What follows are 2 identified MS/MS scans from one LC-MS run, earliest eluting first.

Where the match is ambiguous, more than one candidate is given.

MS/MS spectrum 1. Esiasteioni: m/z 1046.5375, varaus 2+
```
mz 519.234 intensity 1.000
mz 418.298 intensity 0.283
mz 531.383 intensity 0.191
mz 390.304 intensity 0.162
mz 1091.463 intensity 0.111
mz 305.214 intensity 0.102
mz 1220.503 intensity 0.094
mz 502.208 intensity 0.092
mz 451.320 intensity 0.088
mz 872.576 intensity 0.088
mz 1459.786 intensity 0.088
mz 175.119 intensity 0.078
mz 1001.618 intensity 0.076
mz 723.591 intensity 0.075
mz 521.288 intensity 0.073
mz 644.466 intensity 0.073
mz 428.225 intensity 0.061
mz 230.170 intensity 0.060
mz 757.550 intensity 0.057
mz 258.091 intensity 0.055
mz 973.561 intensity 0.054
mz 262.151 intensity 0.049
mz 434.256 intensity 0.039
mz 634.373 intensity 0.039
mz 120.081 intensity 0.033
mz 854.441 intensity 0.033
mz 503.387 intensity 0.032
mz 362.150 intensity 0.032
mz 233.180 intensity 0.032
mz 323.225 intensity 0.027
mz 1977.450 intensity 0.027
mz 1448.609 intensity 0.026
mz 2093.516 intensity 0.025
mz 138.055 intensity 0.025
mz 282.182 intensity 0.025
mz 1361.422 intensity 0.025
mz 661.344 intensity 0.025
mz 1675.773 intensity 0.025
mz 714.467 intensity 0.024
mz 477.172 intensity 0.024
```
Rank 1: [TMTpro]-ILLLDEPTAGMDPC[Carbamidomethyl]SR
Estimated confidence: 95%
Backbone bonds with an ion: 9 of 15 | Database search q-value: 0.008 | Taxon: Rattus norvegicus
Peak annotations:
- y1, 175.12
- PC[Carbamidomethyl] internal, 258.09
- y2, 262.15
- cleaved tag, 305.21
- a1, 390.30
- b1, 418.30
- y4-NH3, 502.21
- a2, 503.39
- y4, 519.23
- b2, 531.38
- b3, 644.47
- b4, 757.55
- b5, 872.58
- b6, 1001.62
- y10, 1091.46
- y11, 1220.50
- y13, 1448.61

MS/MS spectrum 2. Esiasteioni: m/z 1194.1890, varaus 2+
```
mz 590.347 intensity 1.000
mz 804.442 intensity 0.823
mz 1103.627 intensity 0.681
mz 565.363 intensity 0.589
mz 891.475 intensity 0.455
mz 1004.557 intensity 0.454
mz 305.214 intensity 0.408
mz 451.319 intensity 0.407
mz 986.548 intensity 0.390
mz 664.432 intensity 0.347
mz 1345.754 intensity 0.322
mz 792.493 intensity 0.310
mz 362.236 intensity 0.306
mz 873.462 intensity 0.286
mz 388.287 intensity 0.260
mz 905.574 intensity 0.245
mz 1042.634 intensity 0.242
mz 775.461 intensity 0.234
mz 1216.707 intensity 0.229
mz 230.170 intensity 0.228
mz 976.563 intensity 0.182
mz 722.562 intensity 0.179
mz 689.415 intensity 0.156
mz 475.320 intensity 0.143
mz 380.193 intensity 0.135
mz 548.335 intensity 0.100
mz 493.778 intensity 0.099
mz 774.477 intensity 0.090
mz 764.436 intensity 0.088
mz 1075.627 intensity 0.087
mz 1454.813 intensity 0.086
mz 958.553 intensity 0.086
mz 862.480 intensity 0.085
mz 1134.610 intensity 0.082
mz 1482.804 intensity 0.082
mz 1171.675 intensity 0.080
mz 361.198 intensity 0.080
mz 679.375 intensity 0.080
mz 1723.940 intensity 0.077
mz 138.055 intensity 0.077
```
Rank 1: [TMTpro]-GLDVDSLVIEHIQVNK[TMTpro]
Estimated confidence: 99%
Backbone bonds with an ion: 15 of 15 | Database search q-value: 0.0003
Peak annotations:
- cleaved tag, 305.21
- b1, 362.24
- IEH internal, 380.19
- y1, 451.32
- b2, 475.32
- y2-NH3, 548.34
- y2, 565.36
- b3, 590.35
- y3, 664.43
- b4, 689.42
- y4-H2O, 774.48
- y4-NH3, 775.46
- y4, 792.49
- b5, 804.44
- b13(2+), 862.48
- b6-H2O, 873.46
- b6, 891.48
- y5, 905.57
- a7, 976.56
- b7-H2O, 986.55
- b7, 1004.56
- y6, 1042.63
- a8, 1075.63
- b8, 1103.63
- y7, 1171.68
- b9, 1216.71
- b10, 1345.75
- a11, 1454.81
- b11, 1482.80
- b13, 1723.94

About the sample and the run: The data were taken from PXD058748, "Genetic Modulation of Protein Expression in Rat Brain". Taxonomy: Rattus norvegicus. Experimental condition: material: whole brain. Protease: trypsin. Acquisition: HCD on Orbitrap Fusion.